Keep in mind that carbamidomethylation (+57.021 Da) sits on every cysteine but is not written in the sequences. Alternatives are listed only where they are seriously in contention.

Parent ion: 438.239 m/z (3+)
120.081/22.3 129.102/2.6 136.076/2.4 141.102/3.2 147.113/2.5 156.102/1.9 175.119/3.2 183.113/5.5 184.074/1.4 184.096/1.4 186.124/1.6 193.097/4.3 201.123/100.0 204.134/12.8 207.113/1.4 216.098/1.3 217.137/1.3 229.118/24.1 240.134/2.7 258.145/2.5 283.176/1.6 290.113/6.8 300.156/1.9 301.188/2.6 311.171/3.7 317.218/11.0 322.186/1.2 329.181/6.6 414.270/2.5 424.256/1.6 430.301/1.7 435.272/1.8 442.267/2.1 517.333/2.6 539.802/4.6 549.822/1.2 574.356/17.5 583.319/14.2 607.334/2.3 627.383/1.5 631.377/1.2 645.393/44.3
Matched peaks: 175.119: y1, 322.186: y2, 435.272: y3, 539.802: y9^2, 583.319: y10^2, 207.113: a2, 120.081: imm. F
Potential peptides:
  FSSRAESLIFR 0.90
Elemental formula: C59H93N17O17; Calculated mass: 1311.6935 Da; Share of listed intensity explained: 15%; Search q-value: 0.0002; Protein's organism: Mus musculus; Precursor neutral mass: 1311.695 Da; Order taken from the database: S3-L8

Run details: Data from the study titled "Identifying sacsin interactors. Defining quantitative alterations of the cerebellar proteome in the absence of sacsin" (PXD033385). Species in the dataset: Homo sapiens and Mus musculus. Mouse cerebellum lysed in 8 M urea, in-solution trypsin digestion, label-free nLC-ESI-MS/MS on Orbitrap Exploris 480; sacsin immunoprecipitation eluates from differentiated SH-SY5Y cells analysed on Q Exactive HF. enzyme=trypsin. Fragmentation technique: HCD.